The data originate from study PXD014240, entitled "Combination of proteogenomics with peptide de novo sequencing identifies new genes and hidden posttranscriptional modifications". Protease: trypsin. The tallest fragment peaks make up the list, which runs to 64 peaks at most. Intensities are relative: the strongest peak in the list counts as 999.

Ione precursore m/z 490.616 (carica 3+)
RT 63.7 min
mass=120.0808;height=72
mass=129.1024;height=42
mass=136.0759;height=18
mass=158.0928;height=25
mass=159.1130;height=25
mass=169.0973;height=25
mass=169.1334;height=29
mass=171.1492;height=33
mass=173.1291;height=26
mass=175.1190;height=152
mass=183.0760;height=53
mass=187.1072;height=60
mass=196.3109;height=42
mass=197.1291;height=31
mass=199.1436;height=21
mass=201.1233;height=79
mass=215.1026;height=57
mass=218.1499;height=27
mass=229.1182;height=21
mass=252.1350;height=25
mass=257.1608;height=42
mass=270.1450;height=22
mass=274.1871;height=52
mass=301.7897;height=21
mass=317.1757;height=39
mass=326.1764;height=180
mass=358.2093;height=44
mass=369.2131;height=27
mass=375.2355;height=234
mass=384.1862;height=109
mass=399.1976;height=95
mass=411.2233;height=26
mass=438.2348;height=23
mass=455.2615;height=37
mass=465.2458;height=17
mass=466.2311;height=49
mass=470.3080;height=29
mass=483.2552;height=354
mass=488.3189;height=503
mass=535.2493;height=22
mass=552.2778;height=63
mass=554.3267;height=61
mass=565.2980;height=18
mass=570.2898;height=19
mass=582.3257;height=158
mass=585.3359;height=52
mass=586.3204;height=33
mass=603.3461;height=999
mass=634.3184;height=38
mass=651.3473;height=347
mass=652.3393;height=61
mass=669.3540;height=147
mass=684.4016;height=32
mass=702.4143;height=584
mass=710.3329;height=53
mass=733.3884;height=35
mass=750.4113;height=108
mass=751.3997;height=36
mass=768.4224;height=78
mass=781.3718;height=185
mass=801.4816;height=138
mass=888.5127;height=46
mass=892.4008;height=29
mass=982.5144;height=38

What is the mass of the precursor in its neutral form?
Computed: 1468.826 Da. Method: (m/z − 1.00728) × 3.

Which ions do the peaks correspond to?
175.12 -> y1 +R | 274.19 -> y2 +V | 375.24 -> y3 +T | 488.32 -> y4 +L | 603.35 -> y5 +D | 702.41 -> y6 +V | 801.48 -> y7 +V | 888.51 -> y8 +S | 197.13 -> b2 +VP | 369.21 -> b4 +TA | 483.26 -> b5 +N | 582.33 -> b6 +V | 669.35 -> b7 +S | 768.42 -> b8 +V | 982.51 -> b10 +VD | 158.09 -> y1-NH3 | 257.16 -> y2-NH3 | 358.21 -> y3-NH3 | 470.31 -> y4-H2O | 585.34 -> y5-H2O | 586.32 -> y5-NH3 | 684.40 -> y6-H2O | 465.25 -> b5-H2O | 466.23 -> b5-NH3 | 565.30 -> b6-NH3 | 651.35 -> b7-H2O | 750.41 -> b8-H2O | 751.40 -> b8-NH3 | 169.13 -> a2 | 455.26 -> a5 | 554.33 -> a6 | 159.11 -> internal VS-CO | 169.10 -> internal VS-H2O | 171.15 -> internal VV-CO | 173.13 -> internal TV-CO | 187.11 -> internal VS | 199.14 -> internal VV | 201.12 -> internal TV | 215.10 -> internal VD | 229.12 -> internal DL | 252.14 -> internal PTA-H2O | 270.15 -> internal PTA | 384.19 -> internal PTAN | 570.29 -> internal PTANVS

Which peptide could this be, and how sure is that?
VPTANVSVVDLTVR, secure